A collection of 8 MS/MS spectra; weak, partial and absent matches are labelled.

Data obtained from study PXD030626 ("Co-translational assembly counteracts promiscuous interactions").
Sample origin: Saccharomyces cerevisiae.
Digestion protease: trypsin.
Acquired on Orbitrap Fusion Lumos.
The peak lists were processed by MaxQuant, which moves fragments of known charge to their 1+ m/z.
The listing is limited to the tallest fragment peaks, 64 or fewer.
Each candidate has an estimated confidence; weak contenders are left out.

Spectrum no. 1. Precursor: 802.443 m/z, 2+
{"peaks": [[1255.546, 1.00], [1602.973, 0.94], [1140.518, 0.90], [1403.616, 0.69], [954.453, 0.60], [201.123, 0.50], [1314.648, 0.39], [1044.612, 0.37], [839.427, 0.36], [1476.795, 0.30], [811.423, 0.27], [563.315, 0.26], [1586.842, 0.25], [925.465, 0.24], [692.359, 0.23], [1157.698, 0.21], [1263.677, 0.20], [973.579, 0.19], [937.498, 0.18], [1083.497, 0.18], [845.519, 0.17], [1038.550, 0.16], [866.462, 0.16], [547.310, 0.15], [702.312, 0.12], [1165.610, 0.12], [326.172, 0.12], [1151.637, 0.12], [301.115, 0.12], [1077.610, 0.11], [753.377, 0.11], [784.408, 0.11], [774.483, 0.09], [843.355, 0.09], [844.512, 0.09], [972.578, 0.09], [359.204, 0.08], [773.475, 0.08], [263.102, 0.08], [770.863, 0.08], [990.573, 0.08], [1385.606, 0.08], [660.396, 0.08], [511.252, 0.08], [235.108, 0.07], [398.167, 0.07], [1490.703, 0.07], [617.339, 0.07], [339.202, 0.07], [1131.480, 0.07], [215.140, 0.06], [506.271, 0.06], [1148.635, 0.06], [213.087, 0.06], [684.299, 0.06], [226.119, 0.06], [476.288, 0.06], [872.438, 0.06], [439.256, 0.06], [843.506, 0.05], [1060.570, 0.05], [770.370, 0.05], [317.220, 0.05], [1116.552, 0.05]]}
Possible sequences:
- GLGLDASFLLNITNR (0.90)
Share of listed intensity explained: 6%
Organism: Saccharomyces cerevisiae
Peak identities:
617.34	y_5+
843.51	y_7+
972.58	y_8-H2O+
990.57	y_8+
1060.57	y_9-NH3+
1077.61	y_9+
1148.64	y_10+
1263.68	y_11+

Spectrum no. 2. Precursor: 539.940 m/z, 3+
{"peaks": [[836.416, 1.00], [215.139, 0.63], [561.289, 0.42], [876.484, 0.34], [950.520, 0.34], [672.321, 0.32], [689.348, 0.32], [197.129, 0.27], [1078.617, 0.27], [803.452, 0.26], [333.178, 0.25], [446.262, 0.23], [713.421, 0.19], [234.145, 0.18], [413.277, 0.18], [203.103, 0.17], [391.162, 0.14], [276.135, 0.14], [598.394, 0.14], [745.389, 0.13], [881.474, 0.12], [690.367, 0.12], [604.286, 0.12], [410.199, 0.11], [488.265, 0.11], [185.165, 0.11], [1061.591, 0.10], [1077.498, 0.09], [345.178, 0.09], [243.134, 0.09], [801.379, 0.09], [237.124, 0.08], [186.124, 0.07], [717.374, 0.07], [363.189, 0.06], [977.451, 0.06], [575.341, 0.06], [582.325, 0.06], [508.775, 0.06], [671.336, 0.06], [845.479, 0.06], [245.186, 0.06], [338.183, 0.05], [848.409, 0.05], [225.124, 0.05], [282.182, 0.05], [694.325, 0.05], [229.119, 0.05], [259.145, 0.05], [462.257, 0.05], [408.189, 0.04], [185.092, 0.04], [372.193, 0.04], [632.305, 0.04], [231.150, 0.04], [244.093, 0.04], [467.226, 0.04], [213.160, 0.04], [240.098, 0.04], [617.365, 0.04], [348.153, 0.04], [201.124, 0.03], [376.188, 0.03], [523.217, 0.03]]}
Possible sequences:
- IVQQATEMLHEYR (0.90)
Share of listed intensity explained: 7%
Organism: Saccharomyces cerevisiae
Peak identities:
185.17	a_2+
213.16	b_2+
338.18	y_2+
467.23	y_3+
604.29	y_4+
632.31	b_11-NH3++
694.33	y_11-H2O++
717.37	y_5+
848.41	y_6+
977.45	y_7+

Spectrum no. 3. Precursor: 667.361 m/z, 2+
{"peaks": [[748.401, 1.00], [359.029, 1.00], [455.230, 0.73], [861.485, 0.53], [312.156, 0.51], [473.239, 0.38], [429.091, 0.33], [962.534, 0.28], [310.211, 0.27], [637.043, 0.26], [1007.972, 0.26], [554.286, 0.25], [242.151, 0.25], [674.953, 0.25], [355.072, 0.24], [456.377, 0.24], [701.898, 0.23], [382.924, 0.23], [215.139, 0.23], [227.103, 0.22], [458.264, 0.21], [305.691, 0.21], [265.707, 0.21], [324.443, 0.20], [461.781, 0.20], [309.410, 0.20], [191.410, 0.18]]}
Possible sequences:
- (pyro)-QLFTLSSLQWK (0.90)
Share of listed intensity explained: 32%
Organism: Saccharomyces cerevisiae
Peak identities:
455.23	b_4-H2O+
473.24	b_4+
748.40	y_6+
861.49	y_7+
962.53	y_8+

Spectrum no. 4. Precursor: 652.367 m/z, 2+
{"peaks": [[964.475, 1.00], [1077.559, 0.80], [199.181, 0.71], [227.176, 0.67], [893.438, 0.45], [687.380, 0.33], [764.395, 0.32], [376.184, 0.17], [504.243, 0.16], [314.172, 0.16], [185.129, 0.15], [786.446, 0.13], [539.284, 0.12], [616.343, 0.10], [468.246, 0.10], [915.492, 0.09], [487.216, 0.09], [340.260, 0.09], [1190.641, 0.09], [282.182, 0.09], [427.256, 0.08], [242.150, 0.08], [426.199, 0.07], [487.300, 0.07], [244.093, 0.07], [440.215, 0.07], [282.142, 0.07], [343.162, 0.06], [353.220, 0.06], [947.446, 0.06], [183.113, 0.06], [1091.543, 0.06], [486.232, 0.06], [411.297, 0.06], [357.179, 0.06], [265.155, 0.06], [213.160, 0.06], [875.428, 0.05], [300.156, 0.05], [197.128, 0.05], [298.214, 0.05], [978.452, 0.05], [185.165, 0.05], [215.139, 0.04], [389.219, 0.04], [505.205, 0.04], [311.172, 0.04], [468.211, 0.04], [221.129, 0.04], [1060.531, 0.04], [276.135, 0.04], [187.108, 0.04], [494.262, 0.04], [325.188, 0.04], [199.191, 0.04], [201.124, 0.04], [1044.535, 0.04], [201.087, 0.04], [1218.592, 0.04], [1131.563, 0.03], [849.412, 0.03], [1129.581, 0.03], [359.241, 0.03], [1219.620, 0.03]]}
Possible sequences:
- LLIAELFQNDK (0.99)
Share of listed intensity explained: 69%
Organism: Saccharomyces cerevisiae
Peak identities:
185.13	internal IA
199.18	a_2+
201.09	internal AE
227.18	b_2+
276.14	internal FQ
298.21	internal LIA
314.17	internal IAE
340.26	b_3+
376.18	y_3+
389.22	internal LFQ
411.30	b_4+
427.26	internal LIAE
486.23	y_4-H2O+
487.22	y_4-NH3+
504.24	y_4+
505.21	internal FQND
539.28	y_9++
764.40	y_6+
875.43	y_7-H2O+
893.44	y_7+
947.45	y_8-NH3+
964.48	y_8+
1060.53	y_9-NH3+
1077.56	y_9+
1190.64	y_10+

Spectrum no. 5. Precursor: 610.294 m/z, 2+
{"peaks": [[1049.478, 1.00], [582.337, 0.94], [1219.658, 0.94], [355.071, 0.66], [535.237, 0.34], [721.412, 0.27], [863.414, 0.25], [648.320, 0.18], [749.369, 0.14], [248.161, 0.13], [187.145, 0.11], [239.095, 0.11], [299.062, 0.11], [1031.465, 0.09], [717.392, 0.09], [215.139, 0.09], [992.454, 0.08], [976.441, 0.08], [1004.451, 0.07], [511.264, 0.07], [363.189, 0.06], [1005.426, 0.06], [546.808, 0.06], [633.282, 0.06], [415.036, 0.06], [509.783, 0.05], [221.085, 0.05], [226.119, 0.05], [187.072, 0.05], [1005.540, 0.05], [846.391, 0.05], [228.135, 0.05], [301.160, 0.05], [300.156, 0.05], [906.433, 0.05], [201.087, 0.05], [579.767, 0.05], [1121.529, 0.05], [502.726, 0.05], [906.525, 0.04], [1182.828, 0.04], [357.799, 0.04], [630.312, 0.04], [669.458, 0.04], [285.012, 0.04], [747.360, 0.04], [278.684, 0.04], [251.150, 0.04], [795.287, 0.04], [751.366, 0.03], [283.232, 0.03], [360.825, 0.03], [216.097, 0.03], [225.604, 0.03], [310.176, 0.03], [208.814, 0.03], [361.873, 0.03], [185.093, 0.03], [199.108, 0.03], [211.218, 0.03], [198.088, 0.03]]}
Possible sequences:
- AVGENTLGDDTK (0.99)
Share of listed intensity explained: 32%
Peak identities:
228.14	b_3+
248.16	y_2+
363.19	y_3+
535.24	y_5+
630.31	y_6-H2O+
648.32	y_6+
749.37	y_7+
846.39	y_8-NH3+
863.41	y_8+
992.45	y_9+
1031.47	y_10-H2O+
1049.48	y_10+

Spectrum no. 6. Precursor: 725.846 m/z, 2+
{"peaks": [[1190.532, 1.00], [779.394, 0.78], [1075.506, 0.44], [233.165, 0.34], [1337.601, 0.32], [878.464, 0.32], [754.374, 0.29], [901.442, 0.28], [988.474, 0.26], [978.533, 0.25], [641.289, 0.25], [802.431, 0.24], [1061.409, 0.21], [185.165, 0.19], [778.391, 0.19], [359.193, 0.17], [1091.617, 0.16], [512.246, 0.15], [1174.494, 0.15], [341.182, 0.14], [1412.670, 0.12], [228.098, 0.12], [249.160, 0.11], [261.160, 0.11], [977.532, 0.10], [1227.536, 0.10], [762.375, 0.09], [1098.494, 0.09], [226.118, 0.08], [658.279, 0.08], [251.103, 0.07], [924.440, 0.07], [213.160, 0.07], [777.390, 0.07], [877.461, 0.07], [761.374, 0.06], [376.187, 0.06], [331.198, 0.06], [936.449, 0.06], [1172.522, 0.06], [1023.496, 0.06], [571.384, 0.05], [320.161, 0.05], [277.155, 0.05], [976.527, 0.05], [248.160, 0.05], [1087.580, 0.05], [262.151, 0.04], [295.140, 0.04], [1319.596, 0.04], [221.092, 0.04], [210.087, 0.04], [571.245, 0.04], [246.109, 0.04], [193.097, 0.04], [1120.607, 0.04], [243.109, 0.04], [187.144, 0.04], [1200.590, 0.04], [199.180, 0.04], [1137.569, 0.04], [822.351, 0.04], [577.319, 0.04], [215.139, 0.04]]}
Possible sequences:
- IFDSSFIESYSR (0.99)
Share of listed intensity explained: 42%
Organism: Saccharomyces cerevisiae
Peak identities:
233.17	a_2+
251.10	internal SY
261.16	b_2+
262.15	y_2+
376.19	b_3+
512.25	y_4+
641.29	y_5+
754.37	y_6+
901.44	y_7+
988.47	y_8+
1075.51	y_9+
1172.52	y_10-H2O+
1190.53	y_10+
1319.60	y_11-H2O+
1337.60	y_11+

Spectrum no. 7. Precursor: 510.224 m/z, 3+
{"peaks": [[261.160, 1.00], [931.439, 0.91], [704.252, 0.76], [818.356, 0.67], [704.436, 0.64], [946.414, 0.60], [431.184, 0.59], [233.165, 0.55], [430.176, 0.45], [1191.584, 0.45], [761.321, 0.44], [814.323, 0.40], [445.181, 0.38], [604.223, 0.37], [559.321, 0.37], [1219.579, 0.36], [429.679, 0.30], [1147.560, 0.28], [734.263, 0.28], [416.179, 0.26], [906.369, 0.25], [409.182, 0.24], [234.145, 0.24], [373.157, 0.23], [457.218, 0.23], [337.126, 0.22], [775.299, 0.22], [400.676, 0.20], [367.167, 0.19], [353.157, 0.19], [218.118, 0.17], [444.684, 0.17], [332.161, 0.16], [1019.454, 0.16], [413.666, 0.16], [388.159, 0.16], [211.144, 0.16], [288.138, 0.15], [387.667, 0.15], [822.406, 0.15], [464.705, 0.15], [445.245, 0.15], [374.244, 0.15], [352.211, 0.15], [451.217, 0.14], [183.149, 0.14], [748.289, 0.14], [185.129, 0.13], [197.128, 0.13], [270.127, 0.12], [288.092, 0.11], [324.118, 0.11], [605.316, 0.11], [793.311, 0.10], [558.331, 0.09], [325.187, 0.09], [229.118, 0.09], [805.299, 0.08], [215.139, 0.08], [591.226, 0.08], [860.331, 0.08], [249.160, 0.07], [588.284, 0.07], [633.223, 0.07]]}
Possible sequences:
- ATYFDFDSYQGSK (0.60)
- something unlisted (0.40)
Peak identities:
234.15	y_2+
860.33	b_7+

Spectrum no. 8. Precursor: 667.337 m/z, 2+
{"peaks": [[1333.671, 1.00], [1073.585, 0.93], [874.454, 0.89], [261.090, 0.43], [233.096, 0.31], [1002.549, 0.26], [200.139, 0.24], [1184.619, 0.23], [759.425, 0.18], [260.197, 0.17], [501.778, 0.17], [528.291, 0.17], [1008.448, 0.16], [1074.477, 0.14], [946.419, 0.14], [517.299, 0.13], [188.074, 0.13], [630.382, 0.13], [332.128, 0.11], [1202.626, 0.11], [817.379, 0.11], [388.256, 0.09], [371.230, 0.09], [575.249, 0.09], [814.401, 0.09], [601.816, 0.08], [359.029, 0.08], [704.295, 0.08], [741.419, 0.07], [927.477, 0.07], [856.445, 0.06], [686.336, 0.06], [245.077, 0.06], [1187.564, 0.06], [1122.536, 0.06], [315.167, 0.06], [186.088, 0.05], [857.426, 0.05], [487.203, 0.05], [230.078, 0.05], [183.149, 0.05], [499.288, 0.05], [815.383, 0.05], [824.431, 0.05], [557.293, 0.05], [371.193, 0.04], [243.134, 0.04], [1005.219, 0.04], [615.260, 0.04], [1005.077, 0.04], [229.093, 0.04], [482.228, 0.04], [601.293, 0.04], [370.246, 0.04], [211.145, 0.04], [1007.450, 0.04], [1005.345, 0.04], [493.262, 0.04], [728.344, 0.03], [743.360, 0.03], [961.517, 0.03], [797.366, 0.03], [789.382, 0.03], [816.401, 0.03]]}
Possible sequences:
- MEAKDELEQIK (0.99)
Share of listed intensity explained: 83%
Organism: Saccharomyces cerevisiae
Peak identities:
200.14	internal AK
233.10	a_2+
243.13	internal EL
245.08	internal DE
260.20	y_2+
261.09	b_2+
315.17	internal AKD
332.13	b_3+
370.25	y_3-H2O+
371.19	internal LEQ
371.23	y_3-NH3+
388.26	y_3+
487.20	internal DELE
493.26	y_8-NH3++
499.29	y_4-H2O+
501.78	y_8++
517.30	y_4+
528.29	y_9-H2O++
575.25	b_5+
601.82	y_10++
630.38	y_5+
704.30	b_6+
741.42	y_6-H2O+
759.43	y_6+
789.38	a_7+
817.38	b_7+
856.45	y_7-H2O+
857.43	y_7-NH3+
874.45	y_7+
946.42	b_8+
1002.55	y_8+
1073.59	y_9+
1074.48	b_9+
1184.62	y_10-H2O+
1187.56	b_10+
1202.63	y_10+
1333.67	parent+